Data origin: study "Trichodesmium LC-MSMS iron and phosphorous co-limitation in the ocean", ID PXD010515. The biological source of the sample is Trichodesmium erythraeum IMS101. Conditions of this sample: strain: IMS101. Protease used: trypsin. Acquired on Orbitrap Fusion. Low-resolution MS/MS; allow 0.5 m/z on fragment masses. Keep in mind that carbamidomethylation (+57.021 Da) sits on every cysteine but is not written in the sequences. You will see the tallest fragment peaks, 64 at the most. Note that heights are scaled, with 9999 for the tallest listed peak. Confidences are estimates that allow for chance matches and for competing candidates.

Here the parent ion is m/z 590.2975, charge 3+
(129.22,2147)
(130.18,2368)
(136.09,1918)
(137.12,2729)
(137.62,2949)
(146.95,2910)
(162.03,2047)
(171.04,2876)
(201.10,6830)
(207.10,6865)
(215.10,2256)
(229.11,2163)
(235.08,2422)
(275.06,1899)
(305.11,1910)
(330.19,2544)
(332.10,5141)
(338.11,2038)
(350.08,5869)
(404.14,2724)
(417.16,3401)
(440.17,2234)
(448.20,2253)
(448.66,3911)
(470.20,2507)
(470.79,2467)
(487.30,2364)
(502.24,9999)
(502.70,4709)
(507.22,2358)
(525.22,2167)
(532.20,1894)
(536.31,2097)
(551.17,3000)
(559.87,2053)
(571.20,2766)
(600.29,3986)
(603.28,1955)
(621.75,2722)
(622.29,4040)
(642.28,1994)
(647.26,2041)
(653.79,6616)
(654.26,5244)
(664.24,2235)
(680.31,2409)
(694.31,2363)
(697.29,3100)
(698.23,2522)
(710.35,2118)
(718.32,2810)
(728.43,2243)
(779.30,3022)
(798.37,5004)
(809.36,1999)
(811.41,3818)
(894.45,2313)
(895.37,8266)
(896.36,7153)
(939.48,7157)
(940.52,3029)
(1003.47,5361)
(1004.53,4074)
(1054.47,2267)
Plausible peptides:
- FSDITSDPNKLM(+15.99)GSLK: 99%
Mods: oxidation on M12 | Chemical formula: C76H125N19O27S | Calculated monoisotopic mass: 1767.8713 Da | Share of listed intensity explained: 31% | Cleavages seen: 11 of 15 | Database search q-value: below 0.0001 | Protein match: Patatin (Tery_1796, Q114L9) | Measured neutral mass: 1767.871 Da
Fragment annotation: 146.95 is y1, 404.14 is y4, 551.17 is y5, 664.24 is y6, 1003.47 is y9, 502.24 is y9++, 559.87 is y10++, 603.28 is y11++, 653.79 is y12++, 710.35 is y13++, 811.41 is y15++, 235.08 is b2, 350.08 is b3, 330.19 is y3-NH3, 647.26 is y6-NH3, 207.10 is a2, 1004.53 is y9 M+1